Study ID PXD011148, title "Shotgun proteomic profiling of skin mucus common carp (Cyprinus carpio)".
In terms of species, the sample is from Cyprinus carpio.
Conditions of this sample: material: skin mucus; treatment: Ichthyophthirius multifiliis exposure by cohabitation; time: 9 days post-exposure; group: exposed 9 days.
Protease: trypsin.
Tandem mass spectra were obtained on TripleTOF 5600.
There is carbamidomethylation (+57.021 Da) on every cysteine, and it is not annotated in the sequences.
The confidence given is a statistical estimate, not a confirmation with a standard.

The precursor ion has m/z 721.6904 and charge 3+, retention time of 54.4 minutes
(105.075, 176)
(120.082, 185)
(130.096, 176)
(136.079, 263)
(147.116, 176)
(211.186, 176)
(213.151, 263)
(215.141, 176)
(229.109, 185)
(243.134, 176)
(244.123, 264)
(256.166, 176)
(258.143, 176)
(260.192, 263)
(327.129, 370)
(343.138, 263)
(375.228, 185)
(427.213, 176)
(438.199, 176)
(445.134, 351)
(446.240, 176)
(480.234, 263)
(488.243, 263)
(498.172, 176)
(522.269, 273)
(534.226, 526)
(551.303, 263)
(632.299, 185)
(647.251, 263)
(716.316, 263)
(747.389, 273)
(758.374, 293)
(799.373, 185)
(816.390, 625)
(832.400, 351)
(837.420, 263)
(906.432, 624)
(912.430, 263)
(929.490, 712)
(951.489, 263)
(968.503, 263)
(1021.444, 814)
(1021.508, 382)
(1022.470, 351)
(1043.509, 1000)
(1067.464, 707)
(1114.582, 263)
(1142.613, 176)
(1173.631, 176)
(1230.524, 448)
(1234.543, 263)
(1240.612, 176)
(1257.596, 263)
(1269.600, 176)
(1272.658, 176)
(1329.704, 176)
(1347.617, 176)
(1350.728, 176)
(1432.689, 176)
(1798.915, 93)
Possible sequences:
1) CTVLRDALNVDGQNTMDIK 0.90
Modifications: only the fixed ones
Molecular formula: C88H151N27O32S2
Monoisotopic mass: 2162.0460 Da
Error: +1.6 ppm
Backbone bonds with an ion: 8 of 18
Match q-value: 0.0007
Neutral mass: 2162.049 Da
Order not shown by the fragments: C1-T2, V3-A7, G12-M16, I18-K19
Peak labels:
260.192,y2
343.138,b3-H2O
375.228,y3
522.269,b9++
758.374,y14-H2O++
799.373,b7-NH3
816.390,b7
832.400,y7-NH3
906.432,y8
929.490,b8
951.489,y17++
1021.444,y9
1142.613,b10
1240.612,b11-NH3